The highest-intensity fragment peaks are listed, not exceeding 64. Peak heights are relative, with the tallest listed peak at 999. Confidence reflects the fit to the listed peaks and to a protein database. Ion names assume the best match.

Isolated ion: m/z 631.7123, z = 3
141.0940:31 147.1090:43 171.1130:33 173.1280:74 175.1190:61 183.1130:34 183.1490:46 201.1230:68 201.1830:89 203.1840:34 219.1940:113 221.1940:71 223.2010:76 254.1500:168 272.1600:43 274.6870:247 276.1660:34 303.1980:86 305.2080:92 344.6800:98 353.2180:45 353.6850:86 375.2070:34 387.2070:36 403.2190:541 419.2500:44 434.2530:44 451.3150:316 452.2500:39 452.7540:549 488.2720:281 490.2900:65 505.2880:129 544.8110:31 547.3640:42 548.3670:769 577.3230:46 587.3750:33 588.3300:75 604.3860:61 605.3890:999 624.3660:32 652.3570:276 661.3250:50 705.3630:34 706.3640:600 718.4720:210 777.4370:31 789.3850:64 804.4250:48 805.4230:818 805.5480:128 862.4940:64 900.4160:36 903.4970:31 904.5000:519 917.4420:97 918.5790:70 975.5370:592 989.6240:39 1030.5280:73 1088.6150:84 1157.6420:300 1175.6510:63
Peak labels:
- y1 +K[iTRAQ8plex], 451.3150
- y2 +P, 548.3670
- y2++, 274.6870
- y3 +G, 605.3890
- y3++, 303.1980
- y4 +I, 718.4720
- y6 +LS, 918.5790
- y7 +A, 989.6240
- b1 +[iTRAQ8plex]-N, 419.2500
- b2 +A, 490.2900
- b3 +S, 577.3230
- b4 +E, 706.3640
- b5 +V, 805.4230
- b6 +V, 904.5000
- b7 +A, 975.5370
- b8 +L, 1088.6150
- b9 +S, 1175.6510
- y3-H2O, 587.3750
- b9-H2O, 1157.6420
- a5, 777.4370
- int. VA, 171.1130
- int. LS-CO, 173.1280
- int. LS-H2O, 183.1130
- int. LS, 201.1230
- int. ALS-H2O, 254.1500
- int. ALS, 272.1600
- intact tag, 305.2080
Candidates, best first:
* [iTRAQ8plex]-NASEVVALSIGPK[iTRAQ8plex]	0.99
Modified residues: an iTRAQ 8-plex tag on the N-terminus and an iTRAQ 8-plex tag on K13
Formula: C70[13C]14H145N21[15N]2O25
Calculated mass: 1892.1192 Da
Mass error: -2.2 ppm
Matched intensity: 64%
Protein: Electron transfer flavoprotein alpha/beta-subunit N-terminal domain-containing protein (PTTT1_LOCUS5013, A0A8J9WZ71)
Neutral mass: 1892.115 Da

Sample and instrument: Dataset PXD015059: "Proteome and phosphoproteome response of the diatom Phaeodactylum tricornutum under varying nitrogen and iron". Sample: Phaeodactylum tricornutum. Sample conditions: material: cells. Digestion protease: trypsin. Spectra from LTQ Orbitrap Velos.